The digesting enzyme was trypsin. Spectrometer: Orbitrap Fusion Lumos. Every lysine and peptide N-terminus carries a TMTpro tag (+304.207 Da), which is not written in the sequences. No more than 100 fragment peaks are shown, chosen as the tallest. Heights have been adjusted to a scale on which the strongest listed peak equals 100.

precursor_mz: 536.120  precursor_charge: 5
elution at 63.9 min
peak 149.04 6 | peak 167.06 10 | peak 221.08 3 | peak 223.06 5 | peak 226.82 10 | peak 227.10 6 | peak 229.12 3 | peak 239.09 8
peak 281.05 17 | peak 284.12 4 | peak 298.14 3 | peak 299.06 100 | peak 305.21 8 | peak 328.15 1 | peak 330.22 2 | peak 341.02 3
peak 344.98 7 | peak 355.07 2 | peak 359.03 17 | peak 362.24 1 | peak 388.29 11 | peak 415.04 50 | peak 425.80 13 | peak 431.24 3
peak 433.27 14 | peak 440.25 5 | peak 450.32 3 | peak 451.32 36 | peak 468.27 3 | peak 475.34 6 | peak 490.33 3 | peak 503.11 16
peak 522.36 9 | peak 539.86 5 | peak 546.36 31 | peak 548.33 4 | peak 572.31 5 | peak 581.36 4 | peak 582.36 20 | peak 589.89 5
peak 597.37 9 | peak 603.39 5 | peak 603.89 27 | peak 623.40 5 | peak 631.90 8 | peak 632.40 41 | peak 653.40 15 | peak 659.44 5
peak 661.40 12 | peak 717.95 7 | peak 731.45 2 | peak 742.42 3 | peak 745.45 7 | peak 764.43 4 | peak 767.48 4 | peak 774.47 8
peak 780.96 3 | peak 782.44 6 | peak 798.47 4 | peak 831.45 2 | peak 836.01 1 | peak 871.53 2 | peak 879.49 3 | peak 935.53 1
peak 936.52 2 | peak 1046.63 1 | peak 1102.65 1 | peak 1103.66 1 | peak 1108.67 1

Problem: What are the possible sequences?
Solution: IKVEDQLVHAHFEAK
Posterior probability: 0.99

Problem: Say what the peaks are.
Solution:
mz,ion
305.21,intact tag
425.80,b2(2+)
451.32,y1
468.27,y5(2+)
475.34,b3(2+)
522.36,y2
539.86,b4(2+)
572.31,y7(2+)
581.36,b10(3+)
597.37,b5(2+)
661.40,b6(2+)
717.95,b7(2+)
742.42,y10(2+)
767.48,b8(2+)
798.47,y4
836.01,b9(2+)
871.53,b10(2+)
935.53,y5

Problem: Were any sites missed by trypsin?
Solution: 1 left uncut: after K2.

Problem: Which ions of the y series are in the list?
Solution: y1, y2, y4, y5, y7 and y10.

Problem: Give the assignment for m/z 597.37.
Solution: For m/z 597.37, the assignment is b5(2+): the first 5 residues (IKVED), charge 2+.

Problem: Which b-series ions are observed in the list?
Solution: b2, b3, b4, b5, b6, b7, b8, b9 and b10.